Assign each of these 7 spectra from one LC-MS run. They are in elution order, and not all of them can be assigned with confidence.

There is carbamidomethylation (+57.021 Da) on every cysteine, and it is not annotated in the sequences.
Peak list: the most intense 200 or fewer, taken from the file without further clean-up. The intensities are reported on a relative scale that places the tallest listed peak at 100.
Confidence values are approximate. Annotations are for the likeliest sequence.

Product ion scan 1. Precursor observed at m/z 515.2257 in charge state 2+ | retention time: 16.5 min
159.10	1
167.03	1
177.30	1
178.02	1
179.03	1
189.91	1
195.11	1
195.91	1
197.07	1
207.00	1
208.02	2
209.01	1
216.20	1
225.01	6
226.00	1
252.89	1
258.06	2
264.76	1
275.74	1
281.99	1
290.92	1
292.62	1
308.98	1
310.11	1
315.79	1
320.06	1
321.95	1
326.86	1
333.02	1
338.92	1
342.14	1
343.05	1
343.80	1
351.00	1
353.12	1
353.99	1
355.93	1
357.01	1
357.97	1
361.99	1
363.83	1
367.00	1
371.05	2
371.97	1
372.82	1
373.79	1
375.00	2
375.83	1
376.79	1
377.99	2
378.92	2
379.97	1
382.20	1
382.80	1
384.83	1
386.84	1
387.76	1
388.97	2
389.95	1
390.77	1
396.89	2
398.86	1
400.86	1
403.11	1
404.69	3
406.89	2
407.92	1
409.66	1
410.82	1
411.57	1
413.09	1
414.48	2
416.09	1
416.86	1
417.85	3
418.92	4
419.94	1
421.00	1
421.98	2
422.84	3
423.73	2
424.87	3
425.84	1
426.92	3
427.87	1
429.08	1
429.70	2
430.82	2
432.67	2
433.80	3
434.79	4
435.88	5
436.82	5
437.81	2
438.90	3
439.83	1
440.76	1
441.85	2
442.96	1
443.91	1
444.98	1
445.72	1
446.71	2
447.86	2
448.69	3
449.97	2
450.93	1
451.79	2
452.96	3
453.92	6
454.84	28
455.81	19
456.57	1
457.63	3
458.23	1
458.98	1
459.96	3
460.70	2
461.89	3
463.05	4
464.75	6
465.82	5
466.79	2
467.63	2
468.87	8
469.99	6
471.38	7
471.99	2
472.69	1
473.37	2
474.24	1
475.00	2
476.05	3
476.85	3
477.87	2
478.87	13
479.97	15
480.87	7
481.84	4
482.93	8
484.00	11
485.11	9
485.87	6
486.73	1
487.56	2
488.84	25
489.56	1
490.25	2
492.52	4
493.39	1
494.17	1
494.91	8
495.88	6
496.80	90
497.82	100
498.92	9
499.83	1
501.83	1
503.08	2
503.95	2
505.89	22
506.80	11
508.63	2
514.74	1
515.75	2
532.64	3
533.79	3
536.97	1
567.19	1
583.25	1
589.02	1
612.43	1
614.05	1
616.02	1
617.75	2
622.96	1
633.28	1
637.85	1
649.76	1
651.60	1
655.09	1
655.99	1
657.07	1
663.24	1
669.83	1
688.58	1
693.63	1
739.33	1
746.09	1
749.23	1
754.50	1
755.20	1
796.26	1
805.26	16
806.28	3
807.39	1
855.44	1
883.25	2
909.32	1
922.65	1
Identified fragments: 225.01: b2+, 805.26: y7+, 806.28: y7+ 13C, 883.25: b8+
Candidate peptides:
1. SHGDEEVEK, 60%

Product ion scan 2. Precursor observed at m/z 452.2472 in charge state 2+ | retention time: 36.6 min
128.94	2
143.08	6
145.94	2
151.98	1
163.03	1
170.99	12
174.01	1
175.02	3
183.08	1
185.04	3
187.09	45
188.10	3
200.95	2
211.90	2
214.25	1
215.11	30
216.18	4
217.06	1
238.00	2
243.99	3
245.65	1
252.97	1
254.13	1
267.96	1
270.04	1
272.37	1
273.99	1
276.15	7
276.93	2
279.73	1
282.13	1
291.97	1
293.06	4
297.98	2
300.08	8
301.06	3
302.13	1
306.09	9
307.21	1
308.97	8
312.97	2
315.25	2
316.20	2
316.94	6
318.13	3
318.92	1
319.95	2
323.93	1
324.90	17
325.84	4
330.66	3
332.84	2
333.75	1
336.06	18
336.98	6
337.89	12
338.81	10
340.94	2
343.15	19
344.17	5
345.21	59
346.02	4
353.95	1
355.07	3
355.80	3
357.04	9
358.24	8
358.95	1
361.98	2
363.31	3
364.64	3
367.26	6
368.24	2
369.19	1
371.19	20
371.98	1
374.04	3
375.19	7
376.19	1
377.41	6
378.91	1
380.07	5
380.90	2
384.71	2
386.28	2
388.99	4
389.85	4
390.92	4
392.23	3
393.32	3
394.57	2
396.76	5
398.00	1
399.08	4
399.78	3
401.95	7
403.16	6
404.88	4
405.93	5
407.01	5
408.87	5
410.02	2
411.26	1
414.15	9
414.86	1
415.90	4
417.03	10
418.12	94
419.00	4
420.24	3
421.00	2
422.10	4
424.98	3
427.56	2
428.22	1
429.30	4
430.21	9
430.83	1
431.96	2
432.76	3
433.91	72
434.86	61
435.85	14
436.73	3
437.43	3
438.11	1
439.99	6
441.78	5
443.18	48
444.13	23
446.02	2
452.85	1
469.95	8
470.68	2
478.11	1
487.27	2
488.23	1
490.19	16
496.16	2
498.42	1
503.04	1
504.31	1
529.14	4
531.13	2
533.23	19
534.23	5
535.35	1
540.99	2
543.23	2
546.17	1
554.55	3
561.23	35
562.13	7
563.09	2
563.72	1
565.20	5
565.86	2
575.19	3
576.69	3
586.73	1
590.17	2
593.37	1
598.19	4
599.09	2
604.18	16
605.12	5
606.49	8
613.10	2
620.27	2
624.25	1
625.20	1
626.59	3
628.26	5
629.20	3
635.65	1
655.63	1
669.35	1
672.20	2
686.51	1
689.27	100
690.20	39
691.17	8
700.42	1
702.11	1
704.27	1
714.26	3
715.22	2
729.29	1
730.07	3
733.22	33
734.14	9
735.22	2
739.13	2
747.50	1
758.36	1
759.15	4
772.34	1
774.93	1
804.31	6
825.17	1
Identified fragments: 175.02: y1+, 187.09: a2+, 215.11: b2+, 276.15: y2+, 343.15: b3+, 345.21: y6++, 375.19: y3+, 376.19: y3+ 13C, 414.15: b4+, 443.18: precursor-H2O++, 490.19: y4+, 529.14: b5+, 561.23: y5+, 562.13: y5+ 13C, 628.26: b6+, 629.20: b6+ 13C, 689.27: y6+, 690.20: y6+ 13C
Candidate peptides:
1. TLQADVTR, 95%
PTMs: none | Bond coverage: 6 of 7

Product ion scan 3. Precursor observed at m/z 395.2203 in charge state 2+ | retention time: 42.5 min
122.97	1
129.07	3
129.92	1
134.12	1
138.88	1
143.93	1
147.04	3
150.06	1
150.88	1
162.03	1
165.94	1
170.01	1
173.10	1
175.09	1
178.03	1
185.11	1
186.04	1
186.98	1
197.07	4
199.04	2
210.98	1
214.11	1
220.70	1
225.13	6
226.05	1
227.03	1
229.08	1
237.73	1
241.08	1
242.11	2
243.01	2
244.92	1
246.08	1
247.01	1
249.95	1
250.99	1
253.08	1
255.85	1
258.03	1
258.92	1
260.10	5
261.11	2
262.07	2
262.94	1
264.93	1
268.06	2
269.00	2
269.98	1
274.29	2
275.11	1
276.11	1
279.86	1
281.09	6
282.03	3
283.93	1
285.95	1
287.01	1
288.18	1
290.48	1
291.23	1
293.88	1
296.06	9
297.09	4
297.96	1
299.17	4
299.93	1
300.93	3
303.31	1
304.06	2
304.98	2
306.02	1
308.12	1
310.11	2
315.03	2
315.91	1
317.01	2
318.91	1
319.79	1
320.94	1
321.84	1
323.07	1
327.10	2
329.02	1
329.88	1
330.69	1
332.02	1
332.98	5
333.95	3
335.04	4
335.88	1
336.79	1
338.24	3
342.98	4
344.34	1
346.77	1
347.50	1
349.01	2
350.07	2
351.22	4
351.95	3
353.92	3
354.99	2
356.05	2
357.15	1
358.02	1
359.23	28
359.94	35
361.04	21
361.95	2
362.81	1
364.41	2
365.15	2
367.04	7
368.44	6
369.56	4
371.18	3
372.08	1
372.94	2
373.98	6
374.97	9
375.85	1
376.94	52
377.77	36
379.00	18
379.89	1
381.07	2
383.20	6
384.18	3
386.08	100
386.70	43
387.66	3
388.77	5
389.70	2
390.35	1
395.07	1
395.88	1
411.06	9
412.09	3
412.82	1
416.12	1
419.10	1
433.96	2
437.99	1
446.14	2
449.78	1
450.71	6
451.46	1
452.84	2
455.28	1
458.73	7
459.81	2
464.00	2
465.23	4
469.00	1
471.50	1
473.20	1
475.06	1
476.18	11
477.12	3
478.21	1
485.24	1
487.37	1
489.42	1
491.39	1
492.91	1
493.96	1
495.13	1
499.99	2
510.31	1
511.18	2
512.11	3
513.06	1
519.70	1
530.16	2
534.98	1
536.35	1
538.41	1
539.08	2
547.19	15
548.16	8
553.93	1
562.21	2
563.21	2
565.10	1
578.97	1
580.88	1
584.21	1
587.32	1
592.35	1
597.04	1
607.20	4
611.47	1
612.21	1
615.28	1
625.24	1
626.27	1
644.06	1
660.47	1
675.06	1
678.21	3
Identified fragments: 147.04: y1+, 225.13: b2-H2O+, 260.10: y2+, 296.06: b3-H2O+, 386.08: precursor-H2O++, 411.06: b4-H2O+, 412.09: b4-H2O+ 13C, 476.18: y4+, 477.12: y4+ 13C, 512.11: b5-H2O+, 513.06: b5-H2O+ 13C, 547.19: y5+
Candidate peptides:
1. ELADTLK, 90%
PTMs: none | Bond coverage: 4 of 6

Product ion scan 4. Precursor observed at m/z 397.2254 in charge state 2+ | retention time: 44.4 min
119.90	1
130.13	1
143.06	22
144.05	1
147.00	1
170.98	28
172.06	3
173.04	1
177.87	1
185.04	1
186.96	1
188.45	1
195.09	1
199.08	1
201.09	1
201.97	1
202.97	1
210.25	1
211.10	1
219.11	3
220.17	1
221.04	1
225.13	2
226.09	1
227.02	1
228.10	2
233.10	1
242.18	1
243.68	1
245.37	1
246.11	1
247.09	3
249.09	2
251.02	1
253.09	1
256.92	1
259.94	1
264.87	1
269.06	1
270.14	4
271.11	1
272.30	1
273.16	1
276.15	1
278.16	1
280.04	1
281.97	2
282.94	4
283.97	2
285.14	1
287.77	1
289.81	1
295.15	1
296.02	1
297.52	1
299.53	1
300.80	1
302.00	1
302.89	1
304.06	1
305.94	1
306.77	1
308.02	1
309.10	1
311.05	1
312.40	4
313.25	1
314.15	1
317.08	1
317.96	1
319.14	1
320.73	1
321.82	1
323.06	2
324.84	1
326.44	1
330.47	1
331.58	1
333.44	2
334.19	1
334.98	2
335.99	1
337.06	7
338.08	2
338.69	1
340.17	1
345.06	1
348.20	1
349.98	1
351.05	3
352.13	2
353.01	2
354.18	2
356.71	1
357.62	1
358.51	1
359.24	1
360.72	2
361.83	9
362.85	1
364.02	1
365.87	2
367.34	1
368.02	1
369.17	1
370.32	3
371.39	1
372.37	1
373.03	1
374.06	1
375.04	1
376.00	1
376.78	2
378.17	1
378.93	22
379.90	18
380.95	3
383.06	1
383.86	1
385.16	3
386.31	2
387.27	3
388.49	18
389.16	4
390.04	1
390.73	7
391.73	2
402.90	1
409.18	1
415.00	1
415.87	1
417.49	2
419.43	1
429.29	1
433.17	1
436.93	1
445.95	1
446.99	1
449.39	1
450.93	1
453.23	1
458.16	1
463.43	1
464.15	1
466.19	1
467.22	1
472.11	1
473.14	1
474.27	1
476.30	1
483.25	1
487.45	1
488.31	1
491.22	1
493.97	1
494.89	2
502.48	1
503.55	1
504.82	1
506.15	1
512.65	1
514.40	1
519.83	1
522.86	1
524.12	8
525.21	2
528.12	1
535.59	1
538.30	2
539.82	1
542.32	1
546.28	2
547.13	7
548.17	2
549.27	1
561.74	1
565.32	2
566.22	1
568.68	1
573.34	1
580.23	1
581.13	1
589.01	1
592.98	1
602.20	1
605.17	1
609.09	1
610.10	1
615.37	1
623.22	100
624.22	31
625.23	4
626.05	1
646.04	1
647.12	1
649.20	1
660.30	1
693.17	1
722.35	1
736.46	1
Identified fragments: 143.06: a2+, 170.98: b2+, 270.14: b3+, 361.83: y6++, 385.16: b4+, 524.12: y4+, 525.21: y4+ 13C, 623.22: y5+, 624.22: y5+ 13C
Candidate peptides:
1. AVVDYVK, 80%

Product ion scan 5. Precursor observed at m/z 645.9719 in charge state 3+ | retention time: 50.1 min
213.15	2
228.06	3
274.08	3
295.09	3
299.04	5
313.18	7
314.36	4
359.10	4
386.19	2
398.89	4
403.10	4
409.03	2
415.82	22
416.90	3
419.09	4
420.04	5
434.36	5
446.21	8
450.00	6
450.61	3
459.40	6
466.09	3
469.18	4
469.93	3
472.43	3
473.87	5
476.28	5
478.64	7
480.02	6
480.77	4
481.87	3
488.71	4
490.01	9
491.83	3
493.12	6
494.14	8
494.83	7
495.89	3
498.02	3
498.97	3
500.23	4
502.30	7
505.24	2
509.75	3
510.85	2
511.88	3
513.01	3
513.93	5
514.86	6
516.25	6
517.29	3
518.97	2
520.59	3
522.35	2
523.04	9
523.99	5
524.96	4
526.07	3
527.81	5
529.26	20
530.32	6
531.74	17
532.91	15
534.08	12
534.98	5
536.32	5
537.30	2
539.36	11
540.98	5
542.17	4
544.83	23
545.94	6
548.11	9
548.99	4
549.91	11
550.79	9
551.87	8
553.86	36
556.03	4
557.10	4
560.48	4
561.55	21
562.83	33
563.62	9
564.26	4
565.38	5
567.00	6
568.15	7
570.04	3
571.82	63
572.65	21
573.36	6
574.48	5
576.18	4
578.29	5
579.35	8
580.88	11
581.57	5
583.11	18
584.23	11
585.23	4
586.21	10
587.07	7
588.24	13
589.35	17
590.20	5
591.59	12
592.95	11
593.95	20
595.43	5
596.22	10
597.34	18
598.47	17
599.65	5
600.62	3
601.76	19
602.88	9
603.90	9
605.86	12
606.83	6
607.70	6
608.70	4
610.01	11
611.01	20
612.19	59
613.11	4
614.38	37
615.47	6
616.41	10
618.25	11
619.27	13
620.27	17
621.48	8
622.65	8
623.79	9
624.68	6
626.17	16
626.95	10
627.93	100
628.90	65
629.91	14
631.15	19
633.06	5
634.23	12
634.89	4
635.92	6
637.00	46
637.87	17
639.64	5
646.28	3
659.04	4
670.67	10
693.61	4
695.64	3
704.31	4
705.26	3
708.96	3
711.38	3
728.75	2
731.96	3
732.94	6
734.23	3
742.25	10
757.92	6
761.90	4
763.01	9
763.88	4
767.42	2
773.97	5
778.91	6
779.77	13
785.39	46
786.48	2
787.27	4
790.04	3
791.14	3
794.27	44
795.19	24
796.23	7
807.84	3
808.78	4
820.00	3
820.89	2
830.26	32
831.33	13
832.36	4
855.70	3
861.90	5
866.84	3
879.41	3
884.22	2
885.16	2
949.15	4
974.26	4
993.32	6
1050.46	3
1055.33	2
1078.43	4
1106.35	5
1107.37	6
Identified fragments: none
Candidate peptides: none found

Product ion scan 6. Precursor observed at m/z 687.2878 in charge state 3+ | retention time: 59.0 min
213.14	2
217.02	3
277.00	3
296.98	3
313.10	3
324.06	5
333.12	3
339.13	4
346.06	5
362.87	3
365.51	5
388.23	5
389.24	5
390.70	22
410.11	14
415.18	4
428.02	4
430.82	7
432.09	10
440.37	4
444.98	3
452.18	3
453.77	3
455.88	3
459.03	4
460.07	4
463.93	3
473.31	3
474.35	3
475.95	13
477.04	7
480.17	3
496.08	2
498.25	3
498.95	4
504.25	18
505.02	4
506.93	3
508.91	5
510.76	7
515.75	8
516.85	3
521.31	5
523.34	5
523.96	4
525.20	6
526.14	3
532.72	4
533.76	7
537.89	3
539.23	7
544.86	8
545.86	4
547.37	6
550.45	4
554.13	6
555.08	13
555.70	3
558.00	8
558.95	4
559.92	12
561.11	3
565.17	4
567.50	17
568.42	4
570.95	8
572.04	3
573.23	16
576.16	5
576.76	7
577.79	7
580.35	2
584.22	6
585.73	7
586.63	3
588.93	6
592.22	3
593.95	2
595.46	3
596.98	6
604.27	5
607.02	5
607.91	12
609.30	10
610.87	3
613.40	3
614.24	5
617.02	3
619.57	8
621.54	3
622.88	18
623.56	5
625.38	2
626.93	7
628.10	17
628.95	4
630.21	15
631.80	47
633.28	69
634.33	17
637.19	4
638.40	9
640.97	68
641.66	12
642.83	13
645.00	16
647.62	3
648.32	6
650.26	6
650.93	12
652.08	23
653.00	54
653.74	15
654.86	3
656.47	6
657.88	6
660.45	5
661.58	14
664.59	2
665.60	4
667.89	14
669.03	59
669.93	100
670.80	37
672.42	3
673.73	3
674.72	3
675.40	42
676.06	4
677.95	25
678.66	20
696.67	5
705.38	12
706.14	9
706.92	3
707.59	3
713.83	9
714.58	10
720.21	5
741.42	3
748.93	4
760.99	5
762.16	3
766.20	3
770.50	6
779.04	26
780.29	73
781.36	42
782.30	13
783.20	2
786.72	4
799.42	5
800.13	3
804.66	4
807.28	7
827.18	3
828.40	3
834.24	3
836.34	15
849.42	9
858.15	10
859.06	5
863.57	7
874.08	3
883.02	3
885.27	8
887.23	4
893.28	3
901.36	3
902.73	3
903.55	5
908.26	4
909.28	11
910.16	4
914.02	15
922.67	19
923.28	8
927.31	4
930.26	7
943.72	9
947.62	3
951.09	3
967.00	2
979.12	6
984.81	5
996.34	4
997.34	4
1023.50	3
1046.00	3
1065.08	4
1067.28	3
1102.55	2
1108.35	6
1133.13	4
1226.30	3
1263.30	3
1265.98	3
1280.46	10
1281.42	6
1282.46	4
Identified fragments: 217.02: b2+, 346.06: b3+, 389.24: y3+, 390.70: y6++, 475.95: b8++, 504.25: y4+, 631.80: b11-H2O++, 633.28: y5+, 634.33: y5+ 13C, 640.97: b11++, 653.74: y16+++, 705.38: b12-H2O++, 714.58: b12++, 779.04: b13++, 780.29: y6+, 781.36: y6+ 13C, 836.34: b14++, 858.15: y14++, 909.28: y7+, 910.16: y7+ 13C, 922.67: y15++, 943.72: b16++, 1280.46: b11+, 1281.42: b11+ 13C
Candidate peptides:
1. TDEDRMSDNSEFEDLTR, 95%
PTMs: none | Bond coverage: 10 of 16

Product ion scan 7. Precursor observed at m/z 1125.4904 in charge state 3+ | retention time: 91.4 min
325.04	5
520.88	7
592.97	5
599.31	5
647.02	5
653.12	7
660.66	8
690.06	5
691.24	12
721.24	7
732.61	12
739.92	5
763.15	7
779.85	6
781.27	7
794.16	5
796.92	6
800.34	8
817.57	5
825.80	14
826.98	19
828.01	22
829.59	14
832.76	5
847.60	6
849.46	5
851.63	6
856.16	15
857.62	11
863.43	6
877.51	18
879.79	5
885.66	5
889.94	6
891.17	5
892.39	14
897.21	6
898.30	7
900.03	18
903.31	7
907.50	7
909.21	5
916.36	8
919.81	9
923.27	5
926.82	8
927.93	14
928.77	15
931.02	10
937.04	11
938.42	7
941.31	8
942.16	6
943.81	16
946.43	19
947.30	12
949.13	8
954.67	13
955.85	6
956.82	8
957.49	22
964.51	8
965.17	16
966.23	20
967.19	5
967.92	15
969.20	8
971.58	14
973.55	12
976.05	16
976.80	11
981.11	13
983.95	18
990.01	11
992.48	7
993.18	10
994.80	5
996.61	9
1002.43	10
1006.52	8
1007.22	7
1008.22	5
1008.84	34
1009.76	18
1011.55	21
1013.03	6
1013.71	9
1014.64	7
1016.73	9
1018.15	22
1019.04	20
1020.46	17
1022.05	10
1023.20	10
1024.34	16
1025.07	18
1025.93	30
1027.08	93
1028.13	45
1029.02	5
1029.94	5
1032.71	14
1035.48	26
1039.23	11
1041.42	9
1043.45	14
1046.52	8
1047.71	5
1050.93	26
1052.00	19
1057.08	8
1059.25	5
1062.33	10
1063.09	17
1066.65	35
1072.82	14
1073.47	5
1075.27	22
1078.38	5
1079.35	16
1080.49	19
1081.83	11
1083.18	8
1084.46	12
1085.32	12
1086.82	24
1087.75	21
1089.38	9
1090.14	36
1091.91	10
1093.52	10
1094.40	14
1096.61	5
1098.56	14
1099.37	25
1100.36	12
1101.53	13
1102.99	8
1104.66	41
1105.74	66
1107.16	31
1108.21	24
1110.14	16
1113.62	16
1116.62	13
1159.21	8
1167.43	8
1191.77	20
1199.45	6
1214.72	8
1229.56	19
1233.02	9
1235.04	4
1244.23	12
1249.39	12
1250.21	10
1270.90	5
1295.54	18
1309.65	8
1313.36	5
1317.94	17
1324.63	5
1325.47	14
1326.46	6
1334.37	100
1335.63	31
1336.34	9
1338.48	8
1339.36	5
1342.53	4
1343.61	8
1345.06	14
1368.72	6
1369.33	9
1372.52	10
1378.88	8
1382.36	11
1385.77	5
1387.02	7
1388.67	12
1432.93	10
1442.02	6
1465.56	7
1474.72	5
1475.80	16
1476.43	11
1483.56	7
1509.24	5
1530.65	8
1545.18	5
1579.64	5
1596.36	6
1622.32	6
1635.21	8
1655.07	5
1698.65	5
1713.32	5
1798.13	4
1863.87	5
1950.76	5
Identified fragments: none
Candidate peptides: no confident match

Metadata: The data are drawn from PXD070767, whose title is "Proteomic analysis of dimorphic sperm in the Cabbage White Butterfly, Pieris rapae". This one is from Pieris rapae rapae. The sample: health: wild-caught adult male. The sample was digested using trypsin. Acquisition details: instrument Orbitrap Fusion Lumos, fragmentation CID. Expect fragment mass errors of up to 0.5 m/z.